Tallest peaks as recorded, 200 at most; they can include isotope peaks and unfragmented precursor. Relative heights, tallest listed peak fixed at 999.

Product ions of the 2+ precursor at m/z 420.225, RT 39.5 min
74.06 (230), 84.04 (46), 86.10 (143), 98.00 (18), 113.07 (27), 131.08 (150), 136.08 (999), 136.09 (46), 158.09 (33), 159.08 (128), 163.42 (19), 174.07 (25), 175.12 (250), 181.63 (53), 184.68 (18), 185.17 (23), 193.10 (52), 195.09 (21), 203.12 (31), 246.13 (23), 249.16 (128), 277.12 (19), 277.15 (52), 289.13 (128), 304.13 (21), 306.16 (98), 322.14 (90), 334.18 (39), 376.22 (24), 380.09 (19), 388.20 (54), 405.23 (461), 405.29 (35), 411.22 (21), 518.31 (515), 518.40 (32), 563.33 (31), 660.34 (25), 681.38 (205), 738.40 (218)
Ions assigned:
175.12	y1
306.16	y2
405.23	y3
518.31	y4
681.38	y5
738.40	y6
159.08	b2
322.14	b3
158.09	y1-NH3
289.13	y2-NH3
388.20	y3-NH3
304.13	b3-H2O
74.06	a1
131.08	a2
411.22	p-H2O++
249.16	internal YI-CO
277.15	internal YI
334.18	internal GYI
376.22	internal YIV
86.10	imm. L/I
136.08	imm. Y
Top candidate: TGYIVMR
Confidence: 0.99
Elemental formula: C37H62N10O10S; Calculated monoisotopic mass: 838.4371 Da; Matched intensity: 88%; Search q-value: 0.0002; Neutral mass: 838.435 Da; Order not fixed by the main ion series: none

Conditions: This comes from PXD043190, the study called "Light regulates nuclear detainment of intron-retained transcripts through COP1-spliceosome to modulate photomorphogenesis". This one is from Arabidopsis thaliana. Sample conditions: genotype: DCS3 overexpression (HA tag); treatment: immunoprecipitation bait DCS3 (HA tag). Protease used: trypsin. For these measurements the instrument was Orbitrap Fusion and fragmentation was done by HCD.